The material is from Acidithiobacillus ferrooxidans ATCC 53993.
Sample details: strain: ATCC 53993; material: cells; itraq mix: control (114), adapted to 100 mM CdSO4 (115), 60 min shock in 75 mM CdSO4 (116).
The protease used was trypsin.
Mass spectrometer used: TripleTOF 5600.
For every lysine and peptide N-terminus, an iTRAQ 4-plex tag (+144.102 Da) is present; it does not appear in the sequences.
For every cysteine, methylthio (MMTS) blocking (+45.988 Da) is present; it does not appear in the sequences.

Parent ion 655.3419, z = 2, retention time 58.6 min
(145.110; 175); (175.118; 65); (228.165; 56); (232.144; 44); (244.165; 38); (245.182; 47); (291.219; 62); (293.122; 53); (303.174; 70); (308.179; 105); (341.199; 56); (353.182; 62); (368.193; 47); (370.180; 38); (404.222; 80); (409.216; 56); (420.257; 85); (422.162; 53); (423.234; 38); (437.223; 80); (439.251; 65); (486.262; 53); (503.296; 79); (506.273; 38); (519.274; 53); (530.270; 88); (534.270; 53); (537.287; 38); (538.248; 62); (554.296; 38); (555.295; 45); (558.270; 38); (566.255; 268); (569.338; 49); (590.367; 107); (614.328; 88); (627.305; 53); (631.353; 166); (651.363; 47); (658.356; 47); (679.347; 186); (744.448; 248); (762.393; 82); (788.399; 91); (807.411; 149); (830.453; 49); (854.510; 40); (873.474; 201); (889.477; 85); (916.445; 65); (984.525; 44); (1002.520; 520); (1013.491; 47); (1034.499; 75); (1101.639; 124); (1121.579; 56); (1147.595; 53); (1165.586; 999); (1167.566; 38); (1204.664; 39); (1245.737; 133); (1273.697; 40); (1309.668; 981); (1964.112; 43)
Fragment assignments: y(1)+ at 175.118, y(2)+ at 232.144, y(3)+ at 303.174, y(4)+ at 404.222, y(5)+ at 503.296, y(6)+ at 631.353, y(7)+ at 744.448, y(8)+ at 873.474, y(9)+ at 1002.520, b(1)+ at 308.179, b(2)+ at 437.223, b(3)+ at 566.255, b(4)+ at 679.347, b(5)+ at 807.411, y(5)-NH3+ at 486.262, y(6)-NH3+ at 614.328, y(9)-H2O+ at 984.525, a(2)+ at 409.216, whole tag at 145.110
Candidate sequences:
  YEELQVTAGR (prob. 99%)
Chemical formula: C54[13C]3H92N15[15N]O19
Theoretical neutral mass: 1308.6796 Da
Share of listed intensity explained: 37%
Observed mass: 1308.669 Da